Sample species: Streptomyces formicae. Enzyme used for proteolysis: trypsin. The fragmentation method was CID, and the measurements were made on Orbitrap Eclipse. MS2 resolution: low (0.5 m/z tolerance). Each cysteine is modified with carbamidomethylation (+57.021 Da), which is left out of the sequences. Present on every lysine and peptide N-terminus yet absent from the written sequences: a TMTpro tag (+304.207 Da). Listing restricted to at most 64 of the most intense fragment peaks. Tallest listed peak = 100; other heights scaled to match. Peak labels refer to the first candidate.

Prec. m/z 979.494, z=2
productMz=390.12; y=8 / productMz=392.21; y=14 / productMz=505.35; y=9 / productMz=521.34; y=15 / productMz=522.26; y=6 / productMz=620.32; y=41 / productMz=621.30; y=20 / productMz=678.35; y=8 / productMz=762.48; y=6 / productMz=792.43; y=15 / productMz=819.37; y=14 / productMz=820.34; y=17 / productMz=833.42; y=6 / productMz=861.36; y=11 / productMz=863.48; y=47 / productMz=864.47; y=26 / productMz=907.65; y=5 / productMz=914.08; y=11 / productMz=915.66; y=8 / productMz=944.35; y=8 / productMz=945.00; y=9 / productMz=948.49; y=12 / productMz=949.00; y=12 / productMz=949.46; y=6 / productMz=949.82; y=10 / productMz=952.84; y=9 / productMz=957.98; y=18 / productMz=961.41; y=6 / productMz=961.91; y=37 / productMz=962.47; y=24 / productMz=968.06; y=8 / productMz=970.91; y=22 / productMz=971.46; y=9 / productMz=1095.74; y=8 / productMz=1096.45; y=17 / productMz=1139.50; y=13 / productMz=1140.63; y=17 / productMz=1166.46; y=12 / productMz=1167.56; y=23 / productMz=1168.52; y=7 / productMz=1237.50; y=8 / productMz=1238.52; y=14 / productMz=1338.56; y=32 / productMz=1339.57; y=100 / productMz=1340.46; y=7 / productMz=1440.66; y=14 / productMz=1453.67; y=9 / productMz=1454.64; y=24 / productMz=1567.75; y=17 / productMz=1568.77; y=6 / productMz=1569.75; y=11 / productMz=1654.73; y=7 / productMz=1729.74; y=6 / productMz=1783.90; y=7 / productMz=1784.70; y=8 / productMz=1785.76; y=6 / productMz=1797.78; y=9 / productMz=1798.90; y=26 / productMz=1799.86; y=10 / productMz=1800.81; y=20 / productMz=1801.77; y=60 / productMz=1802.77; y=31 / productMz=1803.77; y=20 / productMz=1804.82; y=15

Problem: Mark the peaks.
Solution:
863.48,b6+
620.32,b3+
1338.56,y13+
864.47,b6+ M+1
621.30,b3+ M+1
792.43,b5+
819.37,y8+
392.21,b1+
1139.50,b8+
948.49,a7+
1166.46,y11+
505.35,b2+
1453.67,y14+
971.46,precursor-NH3++
390.12,y4+
1237.50,y12+
1783.90,b15+
1568.77,b12+
762.48,y7+

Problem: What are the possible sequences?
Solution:
#1 SIDTAAIYGNEEGTGR (high)

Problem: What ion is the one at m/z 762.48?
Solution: m/z 762.48 is y7+: the last 7 residues (NEEGTGR), charge 1+.

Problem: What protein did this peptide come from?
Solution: Oxidoreductase of aldo/keto reductase family, subgroup 1 (KY5_6893c, A0A291QJL5), residues 44 to 59.